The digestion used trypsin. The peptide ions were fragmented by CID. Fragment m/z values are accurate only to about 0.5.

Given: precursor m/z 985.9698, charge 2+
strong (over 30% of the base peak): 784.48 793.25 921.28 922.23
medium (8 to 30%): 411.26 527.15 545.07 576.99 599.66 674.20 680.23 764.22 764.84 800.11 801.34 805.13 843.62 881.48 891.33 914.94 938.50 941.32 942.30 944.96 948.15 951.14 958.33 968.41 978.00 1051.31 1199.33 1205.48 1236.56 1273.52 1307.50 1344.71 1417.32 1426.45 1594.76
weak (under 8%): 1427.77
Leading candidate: AAAGDGPSASEKEPSAPATEK
Conf.: fairly high
Modified residues: none | Elemental formula: C81H131N23O34 | Precursor error: +1.1 ppm | Share of listed intensity explained: 29% | Cleavages seen: 8 of 20 | Observed mass: 1969.925 Da | Order taken from the database: A3-D5, P7-S8, S10-E13, P14-A16, P17-A18, T19-K21
Explained peaks:
527.15  y5-H2O
545.07  y5
680.23  b9-H2O
764.84  y15++
784.48  y16-H2O++
793.25  y16++
800.11  y8
914.94  y19++
1273.52  y12
1344.71  y13
1426.45  b16
1594.76  b18